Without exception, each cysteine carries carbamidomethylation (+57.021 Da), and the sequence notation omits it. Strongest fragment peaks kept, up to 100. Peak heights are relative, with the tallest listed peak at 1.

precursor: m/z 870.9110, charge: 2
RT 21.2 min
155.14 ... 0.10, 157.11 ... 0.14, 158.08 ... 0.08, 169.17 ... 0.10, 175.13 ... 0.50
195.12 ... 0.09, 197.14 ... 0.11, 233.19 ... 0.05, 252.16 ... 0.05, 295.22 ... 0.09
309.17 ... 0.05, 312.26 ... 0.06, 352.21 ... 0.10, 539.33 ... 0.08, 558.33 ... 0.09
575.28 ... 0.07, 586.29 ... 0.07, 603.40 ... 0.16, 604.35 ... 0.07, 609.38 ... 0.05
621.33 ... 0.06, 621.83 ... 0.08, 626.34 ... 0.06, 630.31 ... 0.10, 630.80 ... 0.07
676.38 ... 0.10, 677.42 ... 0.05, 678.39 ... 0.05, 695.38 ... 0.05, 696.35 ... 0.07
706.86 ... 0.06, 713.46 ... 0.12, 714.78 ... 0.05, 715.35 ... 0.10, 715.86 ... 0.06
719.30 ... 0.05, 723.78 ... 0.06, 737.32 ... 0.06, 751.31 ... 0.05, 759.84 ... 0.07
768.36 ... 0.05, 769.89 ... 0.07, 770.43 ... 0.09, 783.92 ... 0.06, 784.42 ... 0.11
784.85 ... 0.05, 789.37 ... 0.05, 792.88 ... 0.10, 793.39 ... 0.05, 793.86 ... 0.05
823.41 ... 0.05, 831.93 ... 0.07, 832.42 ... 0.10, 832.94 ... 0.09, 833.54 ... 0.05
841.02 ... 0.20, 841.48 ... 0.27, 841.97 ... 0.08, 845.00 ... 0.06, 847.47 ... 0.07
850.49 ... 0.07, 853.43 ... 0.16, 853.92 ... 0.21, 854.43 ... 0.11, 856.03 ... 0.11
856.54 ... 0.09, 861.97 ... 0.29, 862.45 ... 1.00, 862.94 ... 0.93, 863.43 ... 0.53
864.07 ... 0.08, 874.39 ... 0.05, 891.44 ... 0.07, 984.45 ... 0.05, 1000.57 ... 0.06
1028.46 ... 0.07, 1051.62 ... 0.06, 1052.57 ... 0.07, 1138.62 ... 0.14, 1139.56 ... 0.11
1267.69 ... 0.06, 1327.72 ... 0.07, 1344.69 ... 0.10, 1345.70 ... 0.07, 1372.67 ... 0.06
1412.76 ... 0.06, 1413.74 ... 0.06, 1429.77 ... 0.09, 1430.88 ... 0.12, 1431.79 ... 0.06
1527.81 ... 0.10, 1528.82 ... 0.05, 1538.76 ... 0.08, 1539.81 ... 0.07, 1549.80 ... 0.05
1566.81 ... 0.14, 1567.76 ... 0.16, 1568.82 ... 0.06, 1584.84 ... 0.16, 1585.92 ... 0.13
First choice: RGPYESGSGHSSGLGHR (confidence 99%)
Mods: none | Elemental formula: C71H109N27O25 | Intensity explained: 39% | From protein: Hornerin (HRNR, Q86YZ3) | Measured neutral mass: 1739.807 Da | Peptide ends: one end was not made by the enzyme | Stretches of unproven order: G7-G9, G13-L14
Peak annotations:
175.13: y1
861.97: p-H2O++
603.40: b5
1567.76: y16-NH3
1584.84: y16
1138.62: y12
1566.81: b16
157.11: y1-H2O
1585.92: y16 isotope
1430.88: y14
713.46: y7
1139.56: y12 isotope
197.14: b2-NH3
832.42: y8-H2O
1527.81: y15
1344.69: a14
352.21: y3-NH3
792.88: y16++
1429.77: b15
295.22: y2-NH3
558.33: b11++
539.33: y5
1538.76: a16
891.44: b9
586.29: b5-NH3
604.35: b5 isotope
1028.46: b10
850.49: y8
696.35: y7-NH3
1051.62: y11
1267.69: y13
312.26: y2
1431.79: y14 isotope
1413.74: y14-NH3
626.34: y6
1000.57: a10
1568.82: y16-NH3 isotope
1372.67: b14
1528.82: y15 isotope
609.38: y6-NH3
874.39: b9-NH3
695.38: y7-H2O
1549.80: b16-NH3

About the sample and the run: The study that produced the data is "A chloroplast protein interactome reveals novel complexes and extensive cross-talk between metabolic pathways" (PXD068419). Sample species: Chlamydomonas reinhardtii. Proteins were cut into peptides with trypsin. Source instrument: Orbitrap Fusion Lumos. Fragments were measured at unit resolution, so match them within 0.5 m/z.